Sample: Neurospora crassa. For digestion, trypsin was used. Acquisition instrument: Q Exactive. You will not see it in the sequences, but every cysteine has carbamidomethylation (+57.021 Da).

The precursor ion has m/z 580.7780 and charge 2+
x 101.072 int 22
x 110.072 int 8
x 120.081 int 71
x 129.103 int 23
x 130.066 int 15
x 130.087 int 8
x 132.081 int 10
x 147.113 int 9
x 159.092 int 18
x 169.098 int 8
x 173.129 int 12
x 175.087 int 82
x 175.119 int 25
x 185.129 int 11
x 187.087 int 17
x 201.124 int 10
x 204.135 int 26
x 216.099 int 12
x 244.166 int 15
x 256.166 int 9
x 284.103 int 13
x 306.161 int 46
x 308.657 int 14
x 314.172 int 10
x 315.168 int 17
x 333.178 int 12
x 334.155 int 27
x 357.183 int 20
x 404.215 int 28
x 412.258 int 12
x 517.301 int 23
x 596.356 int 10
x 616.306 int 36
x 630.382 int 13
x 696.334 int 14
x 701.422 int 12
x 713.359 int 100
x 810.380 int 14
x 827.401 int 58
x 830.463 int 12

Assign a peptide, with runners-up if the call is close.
{"FWNPPQSER": "99%"}

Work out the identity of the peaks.
y(1) = 175.119, y(5) = 616.306, y(5)++ = 308.657, y(6) = 713.359, y(6)++ = 357.183, y(7) = 827.401, b(2) = 334.155, y(6)-NH3 = 696.334, y(7)-NH3 = 810.380, a(2) = 306.161, internal-QS = 216.099, immonium Q = 101.072, immonium F = 120.081, immonium W = 159.092

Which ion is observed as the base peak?
m/z 713.359 is due to y(6), that is, the last 6 residues (PPQSER), charge 1+.

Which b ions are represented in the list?
b2.

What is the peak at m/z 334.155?
Identity of m/z 334.155: b(2) - the first 2 residues (FW), charge 1+.

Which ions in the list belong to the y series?
y1, y5, y6 and y7.